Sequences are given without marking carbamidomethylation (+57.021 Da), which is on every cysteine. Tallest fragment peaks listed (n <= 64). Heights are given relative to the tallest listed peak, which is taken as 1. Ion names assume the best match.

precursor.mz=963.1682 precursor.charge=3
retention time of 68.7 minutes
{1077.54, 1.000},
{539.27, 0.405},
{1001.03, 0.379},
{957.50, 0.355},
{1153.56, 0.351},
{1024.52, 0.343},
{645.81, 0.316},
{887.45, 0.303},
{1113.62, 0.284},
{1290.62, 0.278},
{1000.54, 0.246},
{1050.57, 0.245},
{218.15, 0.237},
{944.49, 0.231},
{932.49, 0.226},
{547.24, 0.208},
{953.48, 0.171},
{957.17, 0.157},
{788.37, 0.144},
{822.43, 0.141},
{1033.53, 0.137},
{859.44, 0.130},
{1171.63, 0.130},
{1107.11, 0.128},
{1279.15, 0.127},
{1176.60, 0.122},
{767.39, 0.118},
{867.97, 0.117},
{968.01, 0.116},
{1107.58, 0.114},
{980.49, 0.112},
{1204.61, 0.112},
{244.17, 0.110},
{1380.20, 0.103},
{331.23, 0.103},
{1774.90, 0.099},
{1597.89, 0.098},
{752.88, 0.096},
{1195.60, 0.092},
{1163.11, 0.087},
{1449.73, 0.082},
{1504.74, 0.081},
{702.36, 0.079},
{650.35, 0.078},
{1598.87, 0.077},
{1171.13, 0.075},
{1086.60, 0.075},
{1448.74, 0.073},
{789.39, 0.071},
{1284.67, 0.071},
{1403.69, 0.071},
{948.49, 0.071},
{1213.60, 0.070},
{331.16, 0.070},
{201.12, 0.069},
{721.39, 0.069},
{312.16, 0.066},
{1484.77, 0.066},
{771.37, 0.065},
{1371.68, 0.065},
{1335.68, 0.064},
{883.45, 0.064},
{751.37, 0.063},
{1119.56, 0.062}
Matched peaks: 1001.03 = y20++, 957.50 = prec-NH3+++, 1153.56 = y11, 1024.52 = y10, 645.81 = y12++, 887.45 = b8, 1113.62 = b10, 1290.62 = y12, 1000.54 = b9, 1050.57 = y21++, 218.15 = y2, 944.49 = y19++, 932.49 = b18++, 547.24 = b5, 953.48 = y9, 957.17 = prec-H2O+++, 788.37 = b7, 822.43 = y8, 1033.53 = b20++, 859.44 = y17++, 1171.63 = y23++ M+1, 1107.11 = y22++, 1279.15 = b25++, 867.97 = b17++, 968.01 = b19++, 1204.61 = b24-H2O++, 1380.20 = y27++, 331.23 = y3, 1774.90 = y18, 1597.89 = b16, 752.88 = y14++, 1163.11 = b23++, 1504.74 = y14, 702.36 = y13++, 650.35 = y6, 1171.13 = y23++, 1284.67 = b13, 1403.69 = y13, 1213.60 = b24++, 331.16 = b3, 201.12 = y2-NH3, 721.39 = y7, 1484.77 = b15, 1371.68 = y27-NH3++, 1335.68 = b26++, 1119.56 = b22++
Candidates:
* KSDTDQLVLIGGGVTLHEAMTASTMLAK, confident, 99%
PTMs: none | Monoisotopic mass: 2886.4831 Da | Precursor mass error: -0.1 ppm | Explained intensity: 72% | Source protein: transketolase (PSYICH_LOCUS4261, A0A9P0CRY4) | Residues: 502-529 | Precursor neutral mass: 2886.483 Da

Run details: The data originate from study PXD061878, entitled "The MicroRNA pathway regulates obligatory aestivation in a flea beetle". The sample derives from Psylliodes chrysocephalus. enzyme=trypsin. For these measurements the instrument was Q Exactive and fragmentation was done by HCD.